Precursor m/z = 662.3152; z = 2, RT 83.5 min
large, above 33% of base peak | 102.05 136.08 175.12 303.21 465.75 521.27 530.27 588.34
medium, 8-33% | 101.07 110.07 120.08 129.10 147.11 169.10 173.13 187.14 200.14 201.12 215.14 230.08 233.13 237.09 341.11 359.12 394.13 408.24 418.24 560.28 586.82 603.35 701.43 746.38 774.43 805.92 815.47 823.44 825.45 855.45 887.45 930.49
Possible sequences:
1) C(triox)LEDNLGIDKR | 0.90
Formula: C52H90N16O22S | Theoretical neutral mass: 1322.6136 Da | Intensity explained: 61% | Backbone bonds with an ion: 9 of 10 | Precursor neutral mass: 1322.616 Da
Fragment matches: y5 = 588.34; y2 = 303.21; y9^2+ = 530.27; y1 = 175.12; y8^2+ = 465.75; y9-H2O^2+ = 521.27; imm. E = 102.05; a2 = 237.09; y6 = 701.43; y3 = 418.24; y7^2+ = 408.24; y8 = 930.49; int(EDN-H2O) = 341.11; y7 = 815.47; int(DN) = 230.08; int(EDN) = 359.12; y10^2+ = 586.82; b3 = 394.13

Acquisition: Taxonomy: Mus musculus. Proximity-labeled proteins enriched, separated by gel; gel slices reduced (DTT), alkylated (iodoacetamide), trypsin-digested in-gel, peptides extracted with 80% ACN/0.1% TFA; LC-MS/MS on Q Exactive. Sample details: treatment: proximity labeling with Lamp1 bait. The digesting enzyme was trypsin. Mass spectrometer Q Exactive, fragmentation HCD.